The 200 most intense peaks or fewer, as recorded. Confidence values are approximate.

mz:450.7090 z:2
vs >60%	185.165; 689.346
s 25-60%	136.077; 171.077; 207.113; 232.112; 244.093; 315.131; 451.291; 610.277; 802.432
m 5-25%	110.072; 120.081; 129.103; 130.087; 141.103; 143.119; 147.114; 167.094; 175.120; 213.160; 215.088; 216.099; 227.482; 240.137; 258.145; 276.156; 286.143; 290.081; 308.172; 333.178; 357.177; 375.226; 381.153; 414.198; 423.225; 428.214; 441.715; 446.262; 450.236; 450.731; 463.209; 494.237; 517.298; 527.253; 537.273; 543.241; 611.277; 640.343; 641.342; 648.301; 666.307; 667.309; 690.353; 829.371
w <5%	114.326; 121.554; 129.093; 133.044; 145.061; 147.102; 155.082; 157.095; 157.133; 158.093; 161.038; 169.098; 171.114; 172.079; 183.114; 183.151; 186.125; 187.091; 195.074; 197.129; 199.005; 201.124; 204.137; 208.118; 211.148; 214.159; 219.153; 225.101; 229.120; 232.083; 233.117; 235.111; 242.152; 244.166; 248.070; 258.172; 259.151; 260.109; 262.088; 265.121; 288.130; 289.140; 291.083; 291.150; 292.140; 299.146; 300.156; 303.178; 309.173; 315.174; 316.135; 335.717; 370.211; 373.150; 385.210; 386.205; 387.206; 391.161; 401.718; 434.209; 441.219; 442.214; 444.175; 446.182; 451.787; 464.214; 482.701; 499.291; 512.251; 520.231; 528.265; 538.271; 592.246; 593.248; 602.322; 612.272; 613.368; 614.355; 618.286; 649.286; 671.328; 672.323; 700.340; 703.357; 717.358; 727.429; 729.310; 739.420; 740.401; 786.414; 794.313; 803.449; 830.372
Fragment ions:
147.114 y1+ +K
276.156 y2+ +E
423.225 y3+ +F
537.273 y4+ +N
666.307 y5+ +E
829.371 y6+ +Y
235.111 b2+ +AY
129.103 y1-H2O+
130.087 y1-NH3+
258.145 y2-H2O+
648.301 y5-H2O+
649.286 y5-NH3+
207.113 a2+
373.150 int. ENF-H2O
391.161 int. ENF
120.081 Imm-F
136.077 Imm-Y
208.118 a2+ iso1
259.151 y2-H2O+ iso1
667.309 y5+ iso1
830.372 y6+ iso1
Best candidate: AYENFEK - very strong
Elemental formula: C41H57N9O14
Monoisotopic mass: 899.4025 Da
Precursor mass error: +1.1 ppm
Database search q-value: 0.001
Measured neutral mass: 899.403 Da

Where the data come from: Proteins were proteolysed with trypsin. Precursors were fragmented using HCD; instrument: Q Exactive HF.